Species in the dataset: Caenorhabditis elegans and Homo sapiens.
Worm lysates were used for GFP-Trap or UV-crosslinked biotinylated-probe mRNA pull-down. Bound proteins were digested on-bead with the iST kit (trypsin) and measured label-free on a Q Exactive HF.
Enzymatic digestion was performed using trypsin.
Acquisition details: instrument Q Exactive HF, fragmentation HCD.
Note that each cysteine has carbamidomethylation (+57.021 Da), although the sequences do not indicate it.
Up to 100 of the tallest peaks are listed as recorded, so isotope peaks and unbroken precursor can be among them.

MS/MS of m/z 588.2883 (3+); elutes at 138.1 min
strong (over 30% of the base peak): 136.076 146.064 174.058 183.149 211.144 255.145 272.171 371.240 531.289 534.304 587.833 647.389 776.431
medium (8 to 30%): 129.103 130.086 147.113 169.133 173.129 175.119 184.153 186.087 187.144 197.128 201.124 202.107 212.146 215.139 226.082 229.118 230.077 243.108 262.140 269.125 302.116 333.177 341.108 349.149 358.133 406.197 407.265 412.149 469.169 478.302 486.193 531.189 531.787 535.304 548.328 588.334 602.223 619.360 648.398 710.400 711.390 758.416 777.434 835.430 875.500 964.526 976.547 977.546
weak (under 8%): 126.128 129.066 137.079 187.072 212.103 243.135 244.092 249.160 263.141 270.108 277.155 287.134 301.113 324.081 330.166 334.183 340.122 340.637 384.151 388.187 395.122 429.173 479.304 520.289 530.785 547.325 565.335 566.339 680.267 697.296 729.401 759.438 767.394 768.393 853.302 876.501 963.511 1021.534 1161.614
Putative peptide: (+42.01)-MQNDAGQTVELYVPR, 99%
PTMs: acetylation on the N-terminus
Calculated mass: 1761.8356 Da
Explained intensity: 58%
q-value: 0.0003
Order not shown by the fragments: N3-D4, G6-Q7
Ion assignments: 129.066 = internal-AG, 136.076 = immonium Y, 137.079 = immonium Y+i, 146.064 = a1, 169.133 = internal-VP-28, 173.129 = internal-TV-28, 174.058 = b1, 175.119 = y1, 186.087 = internal-GQ, 187.072 = internal-DA, 197.128 = internal-VP, 201.124 = internal-TV, 215.139 = internal-EL-28, 229.118 = internal-VE, 230.077 = internal-ND, 243.108 = internal-QN, 243.135 = internal-EL, 244.092 = internal-DAG, 249.160 = internal-LY-28, 255.145 = y2-17, 263.141 = internal-YV, 269.125 = internal-GQT-18, 272.171 = y2, 277.155 = internal-LY, 287.134 = internal-GQT, 301.113 = internal-NDA, 302.116 = b2, 330.166 = internal-TVE, 358.133 = internal-QND, 371.240 = y3, 388.187 = internal-ELY-18, 406.197 = internal-ELY, 429.173 = internal-QNDA, 531.189 = b4, 534.304 = y4, 535.304 = y4+i, 602.223 = b5, 647.389 = y5, 648.398 = y5+i, 758.416 = y6-18, 776.431 = y6, 777.434 = y6+i, 875.500 = y7, 876.501 = y7+i, 976.547 = y8, 977.546 = y8+i